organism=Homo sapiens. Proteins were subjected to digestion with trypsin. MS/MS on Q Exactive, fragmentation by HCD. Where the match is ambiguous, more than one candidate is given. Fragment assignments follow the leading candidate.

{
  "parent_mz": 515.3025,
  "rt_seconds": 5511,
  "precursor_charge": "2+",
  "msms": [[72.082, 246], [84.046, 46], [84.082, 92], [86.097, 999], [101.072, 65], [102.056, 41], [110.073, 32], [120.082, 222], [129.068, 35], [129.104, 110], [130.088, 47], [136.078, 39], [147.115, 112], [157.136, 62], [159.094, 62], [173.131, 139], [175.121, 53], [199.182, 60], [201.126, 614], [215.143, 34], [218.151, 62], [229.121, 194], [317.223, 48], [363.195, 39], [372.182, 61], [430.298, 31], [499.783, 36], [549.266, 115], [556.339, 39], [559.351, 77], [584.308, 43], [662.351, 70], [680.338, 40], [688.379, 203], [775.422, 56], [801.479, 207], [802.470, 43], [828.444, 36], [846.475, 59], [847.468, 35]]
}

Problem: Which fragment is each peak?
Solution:
72.082 imm. V
84.046 imm. E-H2O
84.082 imm. K-NH3
86.097 imm. L/I
102.056 imm. E
129.104 y1-H2O
130.088 y1-NH3
147.115 y1
201.126 a2
218.151 y2
229.121 b2
317.223 y3
372.182 int LEE
430.298 y4
559.351 y5
801.479 y7

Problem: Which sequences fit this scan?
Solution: DLLEELVAK
Reliability: 0.99

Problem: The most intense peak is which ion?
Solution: At m/z 86.097 the ion is imm. L/I, which denotes the immonium ion of leucine or isoleucine.

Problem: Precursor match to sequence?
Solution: Calculated m/z 515.2950 implies an error of +14.6 ppm.

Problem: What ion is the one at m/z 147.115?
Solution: The annotation at m/z 147.115 is y1, which stands for the last residue (K), charge 1+.

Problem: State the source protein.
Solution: m-AAA protease-interacting protein 1, mitochondrial (MAIP1, Q8WWC4), residues 165 to 173.